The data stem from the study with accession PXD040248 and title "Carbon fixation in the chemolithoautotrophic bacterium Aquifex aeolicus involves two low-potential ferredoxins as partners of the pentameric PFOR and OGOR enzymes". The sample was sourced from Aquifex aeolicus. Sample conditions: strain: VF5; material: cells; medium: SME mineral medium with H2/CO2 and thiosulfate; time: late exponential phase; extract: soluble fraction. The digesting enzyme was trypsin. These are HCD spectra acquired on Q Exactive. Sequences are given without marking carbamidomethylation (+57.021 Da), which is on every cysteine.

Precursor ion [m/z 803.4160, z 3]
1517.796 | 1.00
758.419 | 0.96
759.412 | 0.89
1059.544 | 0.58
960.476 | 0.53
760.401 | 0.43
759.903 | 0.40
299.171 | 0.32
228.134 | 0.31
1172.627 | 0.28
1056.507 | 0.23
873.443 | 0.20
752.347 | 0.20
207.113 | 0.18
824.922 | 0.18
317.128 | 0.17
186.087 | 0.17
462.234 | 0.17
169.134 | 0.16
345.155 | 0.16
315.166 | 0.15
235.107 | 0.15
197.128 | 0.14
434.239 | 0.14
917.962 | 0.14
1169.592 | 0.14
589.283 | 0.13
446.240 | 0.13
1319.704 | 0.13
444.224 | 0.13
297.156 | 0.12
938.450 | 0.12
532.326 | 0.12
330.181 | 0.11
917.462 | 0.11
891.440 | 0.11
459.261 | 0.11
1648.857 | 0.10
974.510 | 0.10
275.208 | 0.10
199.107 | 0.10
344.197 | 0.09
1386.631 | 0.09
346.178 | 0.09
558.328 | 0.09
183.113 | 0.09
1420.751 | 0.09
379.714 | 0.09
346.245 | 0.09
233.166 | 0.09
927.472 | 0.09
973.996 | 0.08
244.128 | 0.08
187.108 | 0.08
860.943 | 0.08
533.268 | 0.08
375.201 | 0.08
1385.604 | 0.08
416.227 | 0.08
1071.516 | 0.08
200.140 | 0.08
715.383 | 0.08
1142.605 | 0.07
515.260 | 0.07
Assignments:
| m/z | ion |
|---|---|
| 186.087 | int NA |
| 187.108 | int VS |
| 199.107 | int PT |
| 200.140 | a(3) |
| 207.113 | int SF-CO |
| 228.134 | b(3) |
| 235.107 | int SF |
| 244.128 | int GVS |
| 275.208 | y(2) |
| 297.156 | b(4)-H2O |
| 299.171 | int INA |
| 315.166 | b(4) |
| 317.128 | int NAM |
| 346.178 | int PTF |
| 346.245 | y(3) |
| 375.201 | int FIN |
| 379.714 | y(6)++ |
| 434.239 | a(5) |
| 444.224 | b(5)-H2O |
| 446.240 | int FINA |
| 459.261 | int PTFI |
| 462.234 | b(5) |
| 515.260 | int EWAK |
| 532.326 | y(4) |
| 558.328 | int PTFIV |
| 758.419 | y(6) |
| 759.412 | y(13)++ |
| 760.401 | b(8) |
| 824.922 | y(14)++ |
| 873.443 | y(7) |
| 891.440 | b(9) |
| 917.462 | y(16)++ |
| 917.962 | y(16)++ M+1 |
| 960.476 | y(8) |
| 973.996 | y(17)++ |
| 1059.544 | y(9) |
| 1071.516 | b(11)-H2O |
| 1172.627 | y(10) |
| 1319.704 | y(11) |
| 1420.751 | y(12) |
| 1517.796 | y(13) |
| 1648.857 | y(14) |
Leading candidate: AGVSFINAMPTFIVSDPEWAKK (prob. 0.99)
Mods: none | Molecular formula: C112H170N26O31S | Precursor mass error: +0.7 ppm | Matched intensity: 77% | Bond coverage: 16 of 21 | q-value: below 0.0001 | Residues the ladder does not order: A1-V3, N7-A8, P17-E18